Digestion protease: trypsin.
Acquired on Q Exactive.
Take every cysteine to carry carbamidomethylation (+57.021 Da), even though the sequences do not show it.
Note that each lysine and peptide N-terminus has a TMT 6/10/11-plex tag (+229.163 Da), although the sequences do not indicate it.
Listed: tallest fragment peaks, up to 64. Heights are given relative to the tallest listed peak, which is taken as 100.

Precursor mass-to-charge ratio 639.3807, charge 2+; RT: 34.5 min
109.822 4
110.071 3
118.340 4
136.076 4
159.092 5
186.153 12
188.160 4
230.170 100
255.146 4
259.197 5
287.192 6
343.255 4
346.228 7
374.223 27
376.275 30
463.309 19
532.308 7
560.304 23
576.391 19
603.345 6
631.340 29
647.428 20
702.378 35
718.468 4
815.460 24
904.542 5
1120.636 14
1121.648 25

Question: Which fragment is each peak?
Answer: 376.275 [y1 +K], 463.309 [y2 +S], 576.391 [y3 +L], 647.428 [y4 +A], 718.468 [y5 +A], 904.542 [y6 +W], 287.192 [b1 +G], 374.223 [b2 +S], 560.304 [b3 +W], 631.340 [b4 +A], 702.378 [b5 +A], 815.460 [b6 +L], 259.197 [a1], 346.228 [a2], 532.308 [a3], 603.345 [a4], 159.092 [imm W], 230.170 [whole tag]

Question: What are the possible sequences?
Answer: GSWAALSK, confident

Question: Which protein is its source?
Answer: Cytochrome c oxidase subunit 4 (cox4i1, Q6TNV0), residues 68 to 75.

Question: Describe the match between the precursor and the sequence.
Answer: The m/z calculates to 639.3845, so the error is -6.0 ppm.

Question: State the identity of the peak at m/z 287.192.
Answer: For m/z 287.192, the assignment is b1: the first residue (G), charge 1+.